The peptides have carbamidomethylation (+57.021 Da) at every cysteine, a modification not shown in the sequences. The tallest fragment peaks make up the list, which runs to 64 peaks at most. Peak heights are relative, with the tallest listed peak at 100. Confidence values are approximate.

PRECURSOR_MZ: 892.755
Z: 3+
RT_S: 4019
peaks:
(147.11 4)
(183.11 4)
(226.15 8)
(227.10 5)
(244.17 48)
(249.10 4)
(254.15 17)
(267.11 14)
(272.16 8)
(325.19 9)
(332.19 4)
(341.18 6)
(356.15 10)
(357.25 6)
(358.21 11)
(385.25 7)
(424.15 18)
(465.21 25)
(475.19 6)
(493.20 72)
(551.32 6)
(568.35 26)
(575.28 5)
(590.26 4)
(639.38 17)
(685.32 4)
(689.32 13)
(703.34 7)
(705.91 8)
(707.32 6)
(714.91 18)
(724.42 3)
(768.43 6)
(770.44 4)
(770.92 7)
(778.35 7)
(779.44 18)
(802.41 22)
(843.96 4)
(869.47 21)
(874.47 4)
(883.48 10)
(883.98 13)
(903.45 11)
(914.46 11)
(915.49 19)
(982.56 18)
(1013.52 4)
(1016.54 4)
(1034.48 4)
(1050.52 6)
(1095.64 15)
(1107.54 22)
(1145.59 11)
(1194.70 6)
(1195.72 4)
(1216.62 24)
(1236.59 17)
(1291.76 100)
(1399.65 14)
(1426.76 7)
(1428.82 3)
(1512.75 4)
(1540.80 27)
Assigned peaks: 147.11: y1 +K, 707.32: y6, 778.35: y7 +A, 1034.48: y9 +QQ, 689.32: y6-H2O, 1050.52: b10-H2O, 1236.59: b12-H2O
Rank 1: AIPETEDLQASVSETAQQASEEQSK (60%); alternatively something unlisted (40%)
Likely also present: VTALYEGFTVQNEANK, 2+, precursor 892.45. Ions: 272.16: b3, 332.19: y3, 385.25: b4, 575.28: y5, 703.34: y6, 802.41: y7, 903.45: y8, 1107.54: y10, 1399.65: y12

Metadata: The specimen is from Bos taurus. Digestion was done with trypsin. The fragmentation method was HCD, and the measurements were made on Q Exactive.